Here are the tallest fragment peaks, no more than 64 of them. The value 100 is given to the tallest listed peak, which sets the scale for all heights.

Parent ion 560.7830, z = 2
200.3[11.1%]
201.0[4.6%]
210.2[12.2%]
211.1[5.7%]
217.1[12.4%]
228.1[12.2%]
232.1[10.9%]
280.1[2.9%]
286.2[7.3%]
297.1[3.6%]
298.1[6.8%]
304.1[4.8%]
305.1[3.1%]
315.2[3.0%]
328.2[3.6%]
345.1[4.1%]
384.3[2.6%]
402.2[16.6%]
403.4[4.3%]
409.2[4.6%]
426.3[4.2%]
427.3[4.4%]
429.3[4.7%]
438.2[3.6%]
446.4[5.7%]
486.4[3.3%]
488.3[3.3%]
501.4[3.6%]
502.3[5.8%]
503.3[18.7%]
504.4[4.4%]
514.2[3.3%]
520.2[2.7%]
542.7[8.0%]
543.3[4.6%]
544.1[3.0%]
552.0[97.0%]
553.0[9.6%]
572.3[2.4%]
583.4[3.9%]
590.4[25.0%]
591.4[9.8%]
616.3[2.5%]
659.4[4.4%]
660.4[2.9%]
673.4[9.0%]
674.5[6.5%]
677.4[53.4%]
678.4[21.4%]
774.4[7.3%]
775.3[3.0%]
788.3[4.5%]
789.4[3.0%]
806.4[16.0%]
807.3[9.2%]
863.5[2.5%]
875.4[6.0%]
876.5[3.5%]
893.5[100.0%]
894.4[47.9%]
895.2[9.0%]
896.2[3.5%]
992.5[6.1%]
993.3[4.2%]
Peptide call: QVSESSGTIGR - very high
Modifications: none
Formula: C44H77N15O19
Precursor mass error: -0.5 ppm
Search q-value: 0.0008
Specificity: one end was not made by the enzyme
Interpreted peaks:
200.3[11.1%] <unassigned>
201.0[4.6%] <unassigned>
210.2[12.2%] <b2-H2O>
211.1[5.7%] <unassigned>
217.1[12.4%] <unassigned>
228.1[12.2%] <b2>
232.1[10.9%] <y2>
280.1[2.9%] <unassigned>
286.2[7.3%] <unassigned>
297.1[3.6%] <b3-H2O>
298.1[6.8%] <b3-NH3>
304.1[4.8%] <unassigned>
305.1[3.1%] <unassigned>
315.2[3.0%] <b3>
328.2[3.6%] <y3-NH3>
345.1[4.1%] <unassigned>
384.3[2.6%] <unassigned>
402.2[16.6%] <unassigned>
403.4[4.3%] <unassigned>
409.2[4.6%] <unassigned>
426.3[4.2%] <b4-H2O>
427.3[4.4%] <b4-NH3>
429.3[4.7%] <y4-NH3>
438.2[3.6%] <unassigned>
446.4[5.7%] <y4>
486.4[3.3%] <unassigned>
488.3[3.3%] <unassigned>
501.4[3.6%] <unassigned>
502.3[5.8%] <unassigned>
503.3[18.7%] <y5>
504.4[4.4%] <y5 M+1>
514.2[3.3%] <b5-NH3>
520.2[2.7%] <unassigned>
542.7[8.0%] <unassigned>
543.3[4.6%] <unassigned>
544.1[3.0%] <unassigned>
552.0[97.0%] <prec-H2O++>
553.0[9.6%] <unassigned>
572.3[2.4%] <y6-H2O>
583.4[3.9%] <unassigned>
590.4[25.0%] <y6>
591.4[9.8%] <y6 M+1>
616.3[2.5%] <unassigned>
659.4[4.4%] <y7-H2O>
660.4[2.9%] <unassigned>
673.4[9.0%] <unassigned>
674.5[6.5%] <unassigned>
677.4[53.4%] <y7>
678.4[21.4%] <y7 M+1>
774.4[7.3%] <unassigned>
775.3[3.0%] <unassigned>
788.3[4.5%] <y8-H2O>
789.4[3.0%] <unassigned>
806.4[16.0%] <y8>
807.3[9.2%] <y8 M+1>
863.5[2.5%] <unassigned>
875.4[6.0%] <y9-H2O>
876.5[3.5%] <unassigned>
893.5[100.0%] <y9>
894.4[47.9%] <y9 M+1>
895.2[9.0%] <unassigned>
896.2[3.5%] <unassigned>
992.5[6.1%] <y10>
993.3[4.2%] <y10 M+1>

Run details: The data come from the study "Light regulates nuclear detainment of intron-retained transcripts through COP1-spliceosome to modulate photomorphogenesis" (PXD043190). The sample material stems from Arabidopsis thaliana. The sample: genotype: DCS5 overexpression (YFP tag); treatment: immunoprecipitation bait DCS5 (YFP tag). Proteins were cut into peptides with trypsin. Spectra were acquired by HCD fragmentation; the instrument was Orbitrap Fusion. Fragment masses are of low resolution, good to about 0.5 m/z.